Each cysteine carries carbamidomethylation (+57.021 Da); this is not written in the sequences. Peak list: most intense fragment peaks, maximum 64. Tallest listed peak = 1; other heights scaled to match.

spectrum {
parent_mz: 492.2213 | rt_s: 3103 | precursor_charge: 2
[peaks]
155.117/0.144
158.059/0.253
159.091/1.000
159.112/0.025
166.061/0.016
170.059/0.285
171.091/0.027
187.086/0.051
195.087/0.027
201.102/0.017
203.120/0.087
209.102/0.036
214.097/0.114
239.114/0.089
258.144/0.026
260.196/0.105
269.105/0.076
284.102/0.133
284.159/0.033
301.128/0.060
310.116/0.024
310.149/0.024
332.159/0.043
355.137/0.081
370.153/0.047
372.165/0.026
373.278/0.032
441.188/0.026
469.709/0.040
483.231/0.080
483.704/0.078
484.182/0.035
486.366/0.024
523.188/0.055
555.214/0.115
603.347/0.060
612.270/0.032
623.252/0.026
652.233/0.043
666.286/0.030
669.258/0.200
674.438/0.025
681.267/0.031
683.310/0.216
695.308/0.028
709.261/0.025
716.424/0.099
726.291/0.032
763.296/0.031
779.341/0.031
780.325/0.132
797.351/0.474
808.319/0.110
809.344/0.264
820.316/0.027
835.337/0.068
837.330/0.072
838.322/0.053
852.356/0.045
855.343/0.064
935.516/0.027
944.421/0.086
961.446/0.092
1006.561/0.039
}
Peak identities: 612.270: y4 | 683.310: y5 | 797.351: y6 | 301.128: b2 | 372.165: b3 | 523.188: b4 | 709.261: b5 | 837.330: b6 | 258.144: y2-NH3 | 666.286: y5-NH3 | 779.341: y6-H2O | 780.325: y6-NH3 | 284.102: b2-NH3 | 355.137: b3-NH3 | 681.267: a5 | 483.704: prec-NH3^2+ | 159.091: immonium W
Peptide matches: {"WNAEWQK + a sodium ion in place of a proton (+21.982 Da) (site open)": 0.90}
Precursor neutral mass: 982.428 Da

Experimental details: The sample was sourced from Nitrospira marina Nb-295. The digestion used trypsin. Acquisition instrument: Q Exactive.